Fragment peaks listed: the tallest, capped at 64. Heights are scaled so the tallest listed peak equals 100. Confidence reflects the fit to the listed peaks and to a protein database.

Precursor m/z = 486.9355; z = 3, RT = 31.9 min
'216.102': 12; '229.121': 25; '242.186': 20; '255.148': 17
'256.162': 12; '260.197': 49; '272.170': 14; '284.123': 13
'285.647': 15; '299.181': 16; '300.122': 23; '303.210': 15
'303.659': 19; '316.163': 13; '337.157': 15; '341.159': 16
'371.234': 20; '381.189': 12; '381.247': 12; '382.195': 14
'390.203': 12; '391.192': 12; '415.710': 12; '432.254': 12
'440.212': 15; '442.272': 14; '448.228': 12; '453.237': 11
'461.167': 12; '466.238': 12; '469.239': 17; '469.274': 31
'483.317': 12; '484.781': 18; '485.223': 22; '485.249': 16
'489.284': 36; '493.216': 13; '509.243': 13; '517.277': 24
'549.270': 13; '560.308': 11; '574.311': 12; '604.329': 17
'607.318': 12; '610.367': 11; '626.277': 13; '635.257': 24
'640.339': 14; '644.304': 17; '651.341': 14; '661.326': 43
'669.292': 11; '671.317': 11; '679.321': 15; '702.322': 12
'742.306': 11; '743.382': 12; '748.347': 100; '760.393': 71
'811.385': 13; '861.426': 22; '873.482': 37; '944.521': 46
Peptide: SQSLVALVNDKER
Probability correct: 0.99
Other candidates: none in contention
Modified residues: none
Explained intensity: 20%
Neutral mass: 1457.785 Da
Residues whose order the peaks leave open: S1-Q2, S3-V5, N9-D10, K11-R13
Annotated peaks:
'216.102': 12 "b2"; '229.121': 25 "n/a"; '242.186': 20 "n/a"; '255.148': 17 "n/a"
'256.162': 12 "n/a"; '260.197': 49 "n/a"; '272.170': 14 "n/a"; '284.123': 13 "n/a"
'285.647': 15 "n/a"; '299.181': 16 "n/a"; '300.122': 23 "n/a"; '303.210': 15 "n/a"
'303.659': 19 "n/a"; '316.163': 13 "n/a"; '337.157': 15 "n/a"; '341.159': 16 "n/a"
'371.234': 20 "n/a"; '381.189': 12 "n/a"; '381.247': 12 "n/a"; '382.195': 14 "n/a"
'390.203': 12 "n/a"; '391.192': 12 "n/a"; '415.710': 12 "n/a"; '432.254': 12 "y3"
'440.212': 15 "n/a"; '442.272': 14 "n/a"; '448.228': 12 "n/a"; '453.237': 11 "n/a"
'461.167': 12 "n/a"; '466.238': 12 "n/a"; '469.239': 17 "n/a"; '469.274': 31 "n/a"
'483.317': 12 "n/a"; '484.781': 18 "n/a"; '485.223': 22 "n/a"; '485.249': 16 "n/a"
'489.284': 36 "n/a"; '493.216': 13 "n/a"; '509.243': 13 "n/a"; '517.277': 24 "n/a"
'549.270': 13 "n/a"; '560.308': 11 "n/a"; '574.311': 12 "n/a"; '604.329': 17 "n/a"
'607.318': 12 "n/a"; '610.367': 11 "n/a"; '626.277': 13 "n/a"; '635.257': 24 "n/a"
'640.339': 14 "n/a"; '644.304': 17 "y5-NH3"; '651.341': 14 "n/a"; '661.326': 43 "y5"
'669.292': 11 "n/a"; '671.317': 11 "n/a"; '679.321': 15 "n/a"; '702.322': 12 "n/a"
'742.306': 11 "n/a"; '743.382': 12 "y6-NH3"; '748.347': 100 "n/a"; '760.393': 71 "y6"
'811.385': 13 "n/a"; '861.426': 22 "n/a"; '873.482': 37 "y7"; '944.521': 46 "y8"

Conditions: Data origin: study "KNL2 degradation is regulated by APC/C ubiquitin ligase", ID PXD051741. Taxon: Arabidopsis thaliana. The peptides come from proteins digested with trypsin. Spectra were acquired on maXis.